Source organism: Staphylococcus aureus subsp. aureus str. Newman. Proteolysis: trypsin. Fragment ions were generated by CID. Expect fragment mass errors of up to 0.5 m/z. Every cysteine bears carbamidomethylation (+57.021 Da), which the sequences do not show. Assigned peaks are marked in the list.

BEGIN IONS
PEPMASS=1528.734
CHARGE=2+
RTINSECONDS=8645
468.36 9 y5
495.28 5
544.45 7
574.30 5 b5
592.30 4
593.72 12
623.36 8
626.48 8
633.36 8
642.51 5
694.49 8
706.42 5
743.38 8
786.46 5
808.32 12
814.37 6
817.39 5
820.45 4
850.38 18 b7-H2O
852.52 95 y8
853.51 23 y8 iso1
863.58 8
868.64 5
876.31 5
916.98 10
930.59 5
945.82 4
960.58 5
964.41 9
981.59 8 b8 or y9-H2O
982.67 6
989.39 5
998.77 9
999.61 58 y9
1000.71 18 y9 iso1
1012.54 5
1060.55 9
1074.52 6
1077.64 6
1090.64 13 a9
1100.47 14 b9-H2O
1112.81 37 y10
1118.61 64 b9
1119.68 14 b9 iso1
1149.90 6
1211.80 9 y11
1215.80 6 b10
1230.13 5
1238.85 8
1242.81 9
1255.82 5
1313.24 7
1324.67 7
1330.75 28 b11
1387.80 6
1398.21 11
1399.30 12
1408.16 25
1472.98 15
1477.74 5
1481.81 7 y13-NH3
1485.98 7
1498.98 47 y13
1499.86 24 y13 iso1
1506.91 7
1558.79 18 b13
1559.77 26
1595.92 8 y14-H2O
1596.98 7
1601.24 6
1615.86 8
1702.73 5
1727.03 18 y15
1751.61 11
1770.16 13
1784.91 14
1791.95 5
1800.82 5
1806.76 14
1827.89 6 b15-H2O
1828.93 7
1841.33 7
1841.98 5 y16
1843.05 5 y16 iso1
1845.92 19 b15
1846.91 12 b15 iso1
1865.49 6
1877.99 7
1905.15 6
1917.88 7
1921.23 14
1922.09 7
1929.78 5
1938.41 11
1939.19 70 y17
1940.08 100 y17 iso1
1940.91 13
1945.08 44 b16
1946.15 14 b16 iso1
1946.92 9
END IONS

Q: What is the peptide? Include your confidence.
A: IEESDMYLHPDLDTWVIFPWTAGQGK(+8)
Reliability: confident, 99%

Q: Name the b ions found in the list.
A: b5, b9, b10, b11, b13, b15 and b16.